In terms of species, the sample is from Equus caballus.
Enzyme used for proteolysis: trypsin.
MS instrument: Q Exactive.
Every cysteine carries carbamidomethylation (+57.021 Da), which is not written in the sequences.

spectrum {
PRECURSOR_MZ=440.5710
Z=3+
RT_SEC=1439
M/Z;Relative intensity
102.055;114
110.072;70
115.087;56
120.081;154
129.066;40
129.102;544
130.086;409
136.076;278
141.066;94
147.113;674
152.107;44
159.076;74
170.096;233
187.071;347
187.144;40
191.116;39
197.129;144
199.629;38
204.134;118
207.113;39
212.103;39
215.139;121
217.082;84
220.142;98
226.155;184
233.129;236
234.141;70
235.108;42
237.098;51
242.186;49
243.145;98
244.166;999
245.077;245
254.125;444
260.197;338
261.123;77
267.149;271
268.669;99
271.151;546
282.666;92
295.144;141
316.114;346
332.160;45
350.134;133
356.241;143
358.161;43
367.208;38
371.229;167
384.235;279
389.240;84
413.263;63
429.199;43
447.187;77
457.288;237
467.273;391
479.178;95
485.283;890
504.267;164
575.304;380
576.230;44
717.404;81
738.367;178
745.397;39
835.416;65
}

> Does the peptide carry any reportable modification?
Nope.

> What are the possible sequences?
{"NRLTPYADELK": "near certain"}

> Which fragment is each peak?
147.113 y1
260.197 y2
389.240 y3
504.267 y4
575.304 y5
738.367 y6
835.416 y7
271.151 b2
384.235 b3
485.283 b4
243.145 b4(2+)
745.397 b6
129.102 y1-H2O
130.086 y1-NH3
242.186 y2-H2O
371.229 y3-H2O
254.125 b2-NH3
367.208 b3-NH3
467.273 b4-H2O
234.141 b4-H2O(2+)
282.666 b5-H2O(2+)
356.241 a3
457.288 a4
717.404 a6
159.076 int(AD-CO)
187.071 int(AD)
187.144 int(LT-CO)
197.129 int(LT-H2O)
207.113 int(YA-CO)
215.139 int(LT)
217.082 int(DE-CO)
233.129 int(PY-CO)
235.108 int(YA)
245.077 int(DE)
261.123 int(PY)
316.114 int(ADE)
332.160 int(PYA)
350.134 int(YAD)
358.161 int(DEL)
429.199 int(ADEL)
447.187 int(PYAD)
479.178 int(YADE)
576.230 int(PYADE)
102.055 imm. E
136.076 imm. Y

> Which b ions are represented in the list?
b2, b3, b4 and b6.

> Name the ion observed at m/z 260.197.
That peak, m/z 260.197, is y2: the last 2 residues (LK), charge 1+.

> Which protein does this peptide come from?
Apolipoprotein A-IV (APOA4, F6RZ27), residues 202 to 212.